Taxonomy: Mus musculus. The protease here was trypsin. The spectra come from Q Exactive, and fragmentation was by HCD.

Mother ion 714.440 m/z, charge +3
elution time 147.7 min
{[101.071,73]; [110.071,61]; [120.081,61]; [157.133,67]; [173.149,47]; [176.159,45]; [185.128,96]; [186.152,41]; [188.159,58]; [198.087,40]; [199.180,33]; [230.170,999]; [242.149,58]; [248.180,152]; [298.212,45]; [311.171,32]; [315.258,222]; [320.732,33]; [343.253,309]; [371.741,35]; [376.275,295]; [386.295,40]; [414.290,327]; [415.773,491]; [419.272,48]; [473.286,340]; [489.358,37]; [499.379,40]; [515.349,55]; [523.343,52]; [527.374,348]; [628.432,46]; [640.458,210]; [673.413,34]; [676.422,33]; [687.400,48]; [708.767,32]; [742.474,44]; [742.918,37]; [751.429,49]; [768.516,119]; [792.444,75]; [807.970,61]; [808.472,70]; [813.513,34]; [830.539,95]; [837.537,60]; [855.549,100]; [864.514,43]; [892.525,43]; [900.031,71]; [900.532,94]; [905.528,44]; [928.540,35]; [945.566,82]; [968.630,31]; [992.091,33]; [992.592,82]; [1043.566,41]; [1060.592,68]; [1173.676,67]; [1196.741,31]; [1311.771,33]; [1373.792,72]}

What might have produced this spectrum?
[TMT6plex]-IALLQSLLDDANLRK[TMT6plex]
Reliability: confident

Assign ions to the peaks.
376.275 [y1]; 830.539 [y5]; 415.773 [y5++]; 945.566 [y6]; 473.286 [y6++]; 1060.592 [y7]; 1173.676 [y8]; 1373.792 [y10]; 687.400 [y10++]; 751.429 [y11++]; 807.970 [y12++]; 864.514 [y13++]; 900.031 [y14++]; 343.253 [b1]; 414.290 [b2]; 527.374 [b3]; 640.458 [b4]; 768.516 [b5]; 855.549 [b6]; 968.630 [b7]; 1196.741 [b9]; 1311.771 [b10]; 515.349 [y2-NH3]; 628.432 [y3-NH3]; 742.474 [y4-NH3]; 371.741 [y4-NH3++]; 813.513 [y5-NH3]; 928.540 [y6-NH3]; 1043.566 [y7-NH3]; 742.918 [y11-NH3++]; 837.537 [b6-H2O]; 315.258 [a1]; 386.295 [a2]; 499.379 [a3]; 708.767 [precursor-NH3+++]; 157.133 [int AL-CO]; 185.128 [int AL]; 242.149 [int LQ]; 298.212 [int ALL]; 101.071 [imm. Q]; 230.170 [cleaved tag]; 808.472 [y12++ isotope]; 900.532 [y14++ isotope]

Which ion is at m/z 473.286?
The ion y6++ gives the peak at m/z 473.286; it corresponds to the last 6 residues (DANLRK), charge 2+.